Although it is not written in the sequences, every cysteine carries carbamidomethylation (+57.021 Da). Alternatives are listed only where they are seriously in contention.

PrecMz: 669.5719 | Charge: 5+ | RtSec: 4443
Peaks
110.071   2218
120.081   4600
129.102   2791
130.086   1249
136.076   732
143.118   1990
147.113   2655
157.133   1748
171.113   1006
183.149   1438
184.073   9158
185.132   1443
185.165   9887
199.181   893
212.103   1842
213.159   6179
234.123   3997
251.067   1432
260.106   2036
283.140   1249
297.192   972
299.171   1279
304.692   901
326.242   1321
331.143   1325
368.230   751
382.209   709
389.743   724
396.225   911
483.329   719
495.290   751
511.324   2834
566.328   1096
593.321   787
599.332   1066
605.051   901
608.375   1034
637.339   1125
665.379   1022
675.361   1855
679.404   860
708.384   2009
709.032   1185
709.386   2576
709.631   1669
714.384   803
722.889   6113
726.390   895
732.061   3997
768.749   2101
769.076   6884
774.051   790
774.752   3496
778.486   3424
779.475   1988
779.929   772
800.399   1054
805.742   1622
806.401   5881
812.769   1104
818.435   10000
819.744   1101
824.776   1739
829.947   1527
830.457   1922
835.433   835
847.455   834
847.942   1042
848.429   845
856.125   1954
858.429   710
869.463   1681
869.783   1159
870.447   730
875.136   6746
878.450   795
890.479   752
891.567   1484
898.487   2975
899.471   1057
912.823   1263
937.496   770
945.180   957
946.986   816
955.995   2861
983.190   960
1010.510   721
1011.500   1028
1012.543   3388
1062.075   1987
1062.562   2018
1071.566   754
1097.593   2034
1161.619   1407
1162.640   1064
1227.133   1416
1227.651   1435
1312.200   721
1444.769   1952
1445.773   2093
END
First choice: LVLAGGPLGIMQAVLDHTIPYLHVREAFGQK - 0.70 / LVLAGGPLGLMQAVLDHTIPYLHVREAFGQK - 0.30
Leucine and isoleucine cannot be told apart here.
Measured neutral mass: 3342.823 Da
Assigned peaks (best match): 147.113 -> y1; 835.433 -> y7; 1071.566 -> y9; 1444.769 -> y12; 722.889 -> y12++; 829.947 -> y14++; 898.487 -> y15++; 599.332 -> y15+++; 955.995 -> y16++; 1012.543 -> y17++; 675.361 -> y17+++; 1062.075 -> y18++; 708.384 -> y18+++; 1097.593 -> y19++; 732.061 -> y19+++; 1161.619 -> y20++; 774.752 -> y20+++; 1227.133 -> y21++; 818.435 -> y21+++; 856.125 -> y22+++; 1312.200 -> y23++; 875.136 -> y23+++; 912.823 -> y24+++; 945.180 -> y25+++; 1445.773 -> y26++; 983.190 -> y27+++; 213.159 -> b2; 326.242 -> b3; 511.324 -> b6; 608.375 -> b7; 778.486 -> b9; 891.567 -> b10; 129.102 -> y1-H2O; 130.086 -> y1-NH3; 714.384 -> y12-NH3++; 946.986 -> y16-H2O++; 185.165 -> a2; 483.329 -> a6; 143.118 -> internal LG-CO; 171.113 -> internal LG; 212.103 -> internal GGP; 260.106 -> internal MQ; 283.140 -> internal AGGP; 299.171 -> internal QAV; 331.143 -> internal MQA; 110.071 -> Imm-H; 120.081 -> Imm-F; 136.076 -> Imm-Y

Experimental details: Species in the dataset: Homo sapiens and Mus musculus. Sample conditions: strain: C57BL/6; material: cerebellum; genotype: wild type; extract: whole tissue lysate (8 M urea); method: Orbitrap Exploris 480. Proteins were cut into peptides with trypsin. Fragmentation used: HCD.